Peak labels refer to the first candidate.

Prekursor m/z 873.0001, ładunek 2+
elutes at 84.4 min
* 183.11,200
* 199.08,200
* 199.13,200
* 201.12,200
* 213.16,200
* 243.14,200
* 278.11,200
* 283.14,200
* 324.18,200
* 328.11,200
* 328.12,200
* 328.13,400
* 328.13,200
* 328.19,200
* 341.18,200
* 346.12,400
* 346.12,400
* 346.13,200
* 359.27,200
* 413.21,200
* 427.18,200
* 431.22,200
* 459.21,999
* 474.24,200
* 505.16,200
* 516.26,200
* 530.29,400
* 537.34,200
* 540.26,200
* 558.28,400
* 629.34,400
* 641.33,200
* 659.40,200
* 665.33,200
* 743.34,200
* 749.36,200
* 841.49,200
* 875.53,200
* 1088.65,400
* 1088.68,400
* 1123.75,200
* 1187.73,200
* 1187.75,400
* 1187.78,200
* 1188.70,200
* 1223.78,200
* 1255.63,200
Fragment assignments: 359.27 [y3 +LVK] | 1088.65 [y10] | 1187.73 [y11 +V] | 346.12 [b3 +DTE] | 459.21 [b4 +I] | 558.28 [b5 +V] | 328.12 [b3-H2O] | 540.26 [b5-H2O] | 431.22 [a4] | 629.34 [internal-PM(+15.99)TVAL]
Suggested sequence: DTEIVVTLPM(+15.99)TVALVK (prob. 90%)
Modified residues: oxidation on M10
Chemical formula: C78H137N17O25S
Theoretical neutral mass: 1743.9692 Da
Matched intensity: 30%
Backbone bonds with an ion: 5 of 15
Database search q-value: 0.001

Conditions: Source organism: Chlamydomonas reinhardtii. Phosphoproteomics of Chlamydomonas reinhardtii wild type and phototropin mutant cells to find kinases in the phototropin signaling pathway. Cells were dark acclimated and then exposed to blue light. Digestion of the proteins employed trypsin. Mass spectrometer used: TripleTOF 5600.